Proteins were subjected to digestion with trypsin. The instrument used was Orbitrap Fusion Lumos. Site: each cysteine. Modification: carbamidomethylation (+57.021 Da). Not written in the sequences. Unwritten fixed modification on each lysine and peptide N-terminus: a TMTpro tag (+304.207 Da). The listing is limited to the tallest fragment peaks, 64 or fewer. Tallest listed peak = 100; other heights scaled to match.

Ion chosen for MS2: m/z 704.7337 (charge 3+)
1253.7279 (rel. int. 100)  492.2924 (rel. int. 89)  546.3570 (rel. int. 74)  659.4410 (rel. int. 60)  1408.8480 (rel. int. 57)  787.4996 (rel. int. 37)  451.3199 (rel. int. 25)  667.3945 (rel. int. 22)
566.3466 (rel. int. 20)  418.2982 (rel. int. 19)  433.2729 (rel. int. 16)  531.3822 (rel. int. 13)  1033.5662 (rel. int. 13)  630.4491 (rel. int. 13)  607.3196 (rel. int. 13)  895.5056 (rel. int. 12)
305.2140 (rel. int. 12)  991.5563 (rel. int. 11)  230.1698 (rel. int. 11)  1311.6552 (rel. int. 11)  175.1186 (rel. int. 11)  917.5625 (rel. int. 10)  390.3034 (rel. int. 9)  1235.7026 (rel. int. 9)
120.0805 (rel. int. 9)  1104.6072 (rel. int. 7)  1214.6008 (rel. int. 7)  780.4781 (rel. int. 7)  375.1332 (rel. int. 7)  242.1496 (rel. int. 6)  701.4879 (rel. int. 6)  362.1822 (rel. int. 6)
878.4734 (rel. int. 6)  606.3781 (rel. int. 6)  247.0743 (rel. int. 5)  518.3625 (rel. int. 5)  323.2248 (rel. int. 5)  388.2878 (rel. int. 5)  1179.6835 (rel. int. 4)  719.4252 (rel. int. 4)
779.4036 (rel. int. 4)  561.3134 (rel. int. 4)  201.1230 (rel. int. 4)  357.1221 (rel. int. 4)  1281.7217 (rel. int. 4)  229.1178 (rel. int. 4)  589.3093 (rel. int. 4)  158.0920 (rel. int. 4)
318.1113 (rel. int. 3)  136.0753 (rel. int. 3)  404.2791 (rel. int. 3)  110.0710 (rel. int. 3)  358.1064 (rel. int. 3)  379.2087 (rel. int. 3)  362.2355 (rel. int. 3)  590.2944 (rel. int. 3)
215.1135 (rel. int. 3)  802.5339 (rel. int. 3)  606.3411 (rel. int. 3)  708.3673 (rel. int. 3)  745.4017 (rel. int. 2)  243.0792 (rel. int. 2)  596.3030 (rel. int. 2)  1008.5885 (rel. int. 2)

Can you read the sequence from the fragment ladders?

At charge 3+, a precursor m/z of 704.7337 gives a neutral mass of 2111.179 Da.

We read the y series from the C-terminus, starting from water plus a proton (19.018):
y1 451.3199: +432.3021 = K(+304.21)
y2 566.3466: +115.0267 = D
y3 667.3945: +101.0479 = T
y4 780.4781: +113.0836 = L/I
y5 895.5056: +115.0275 = D
y6 1008.5885: +113.0829 = L/I
Subtract the last y ion from the whole peptide (MH+): 1103.60 = a gap, not read here

The b ions, taken from the N-terminus, build up from a proton (1.007):
b1 362.2355: +361.2282 = G with the terminal +304.21
b2 433.2729: +71.0374 = A
b3 546.3570: +113.0841 = L/I
b4 659.4410: +113.0840 = L/I
b5 787.4996: +128.0586 = Q
b7 1033.5662: +246.0666 = a gap that could be D + M
b8 1104.6072: +71.0410 = A

So far the sequence reads GALLQ{246.0666}ALDLTDK, with masses in place of the unread parts. Mass does not tell L from I, so L stands for either.

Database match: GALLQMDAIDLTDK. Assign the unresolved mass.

MD weighs 246.067, for the gap of 246.0666.
The whole peptide comes to 2111.179 Da, against 2111.179 measured.

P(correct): 99%
Explained peaks: 305.2140 (cleaved tag) | 318.1113 (internal MDA) | 362.2355 (b1) | 375.1332 (internal QMD) | 433.2729 (b2) | 451.3199 (y1) | 518.3625 (a3) | 546.3570 (b3) | 566.3466 (y2) | 659.4410 (b4) | 667.3945 (y3) | 780.4781 (y4) | 787.4996 (b5) | 878.4734 (y5-17) | 895.5056 (y5) | 991.5563 (y6-17) | 1008.5885 (y6) | 1033.5662 (b7) | 1104.6072 (b8)